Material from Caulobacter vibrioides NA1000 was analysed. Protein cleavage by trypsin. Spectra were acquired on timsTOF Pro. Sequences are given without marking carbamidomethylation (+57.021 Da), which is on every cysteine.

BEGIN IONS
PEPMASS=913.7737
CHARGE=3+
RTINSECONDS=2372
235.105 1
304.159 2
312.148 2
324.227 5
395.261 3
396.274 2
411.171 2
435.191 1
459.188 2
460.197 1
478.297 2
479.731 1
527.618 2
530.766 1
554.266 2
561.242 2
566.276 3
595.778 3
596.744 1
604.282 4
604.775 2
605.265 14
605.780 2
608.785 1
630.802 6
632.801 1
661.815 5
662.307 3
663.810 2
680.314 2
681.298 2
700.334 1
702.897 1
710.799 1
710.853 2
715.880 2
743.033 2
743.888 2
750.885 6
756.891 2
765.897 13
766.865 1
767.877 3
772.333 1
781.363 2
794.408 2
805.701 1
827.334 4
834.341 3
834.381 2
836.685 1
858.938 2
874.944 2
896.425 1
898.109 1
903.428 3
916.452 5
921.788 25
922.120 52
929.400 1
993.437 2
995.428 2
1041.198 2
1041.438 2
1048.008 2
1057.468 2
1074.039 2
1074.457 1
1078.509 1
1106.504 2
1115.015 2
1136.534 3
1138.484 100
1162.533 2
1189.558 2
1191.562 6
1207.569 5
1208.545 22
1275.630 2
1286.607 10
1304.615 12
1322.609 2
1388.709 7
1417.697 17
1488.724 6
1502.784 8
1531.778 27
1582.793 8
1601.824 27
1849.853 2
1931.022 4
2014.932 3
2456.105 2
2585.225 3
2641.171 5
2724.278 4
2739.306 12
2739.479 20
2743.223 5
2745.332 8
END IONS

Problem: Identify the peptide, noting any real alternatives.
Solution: AYAEGDRETLTPLLAPDVM[Oxidation]DNFER (99%)

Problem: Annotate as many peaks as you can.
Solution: 235.105 is b(2), 304.159 is y(2), 324.227 is internal PLL, 435.191 is b(4), 561.242 is y(9)-NH3 2+, 595.778 is b(11)-NH3 2+, 596.744 is y(10)-NH3 2+, 604.282 is b(11) 2+, 605.265 is y(10) 2+, 661.815 is y(11) 2+, 700.334 is b(13)-H2O 2+, 756.891 is b(14)-H2O 2+, 765.897 is b(14) 2+, 766.865 is y(13) 2+, 827.334 is y(6), 993.437 is b(9), 1041.438 is y(8), 1106.504 is b(10), 1136.534 is b(21)-NH3 2+, 1138.484 is y(9), 1189.558 is b(11)-H2O, 1207.569 is b(11), 1286.607 is b(12)-H2O, 1304.615 is b(12), 1322.609 is y(11), 1417.697 is b(13), 1601.824 is b(15), 2739.306 is precursor

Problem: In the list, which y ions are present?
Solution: y2, y6, y8, y9, y10, y11 and y13.

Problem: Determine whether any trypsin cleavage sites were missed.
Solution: The chain stayed uncut after R7, which makes 1.

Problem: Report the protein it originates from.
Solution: Tim44-like domain protein (CCNA_03857, A0A0H3CE89), residues 89 to 112.

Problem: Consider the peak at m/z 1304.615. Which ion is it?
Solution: m/z 1304.615 corresponds to b(12), i.e. the first 12 residues (AYAEGDRETLTP), charge 1+.